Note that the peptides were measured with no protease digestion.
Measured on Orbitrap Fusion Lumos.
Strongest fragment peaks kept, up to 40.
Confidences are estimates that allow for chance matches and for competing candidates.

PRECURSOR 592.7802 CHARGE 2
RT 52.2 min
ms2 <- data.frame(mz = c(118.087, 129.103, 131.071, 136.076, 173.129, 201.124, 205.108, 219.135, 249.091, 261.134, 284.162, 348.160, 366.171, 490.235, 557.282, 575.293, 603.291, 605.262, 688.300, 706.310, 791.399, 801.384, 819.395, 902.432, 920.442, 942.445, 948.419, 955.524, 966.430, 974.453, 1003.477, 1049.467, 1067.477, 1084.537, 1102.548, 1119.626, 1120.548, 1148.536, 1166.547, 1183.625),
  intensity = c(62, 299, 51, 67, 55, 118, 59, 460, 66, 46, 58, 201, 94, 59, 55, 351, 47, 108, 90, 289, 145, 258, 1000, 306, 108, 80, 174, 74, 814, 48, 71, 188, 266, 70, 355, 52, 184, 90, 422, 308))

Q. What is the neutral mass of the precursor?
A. 1183.546 Da, obtained as 2 × (m/z − 1.00728).

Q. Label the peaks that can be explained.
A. y1 +V 118.09, y2 +T 219.14, y3 +M[Oxidation] 366.17, b4 490.24, b5 +D 605.26, b6 +T 706.31, b7 +L 819.40, b8 +M[Oxidation] 966.43, b9 +T 1067.48, y2-H2O 201.12, y3-H2O 348.16, b6-H2O 688.30, b7-H2O 801.38, b8-CH4SO 902.43, b8-H2O 948.42, b9-CH4SO 1003.48, b9-H2O 1049.47, a7 791.40, internal-M[Oxidation]T 249.09

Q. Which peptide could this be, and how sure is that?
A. {"KTMEDTLM[Oxidation]TV": 0.99}

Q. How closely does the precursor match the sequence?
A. Error in ppm: -0.5 (calculated m/z 592.7805).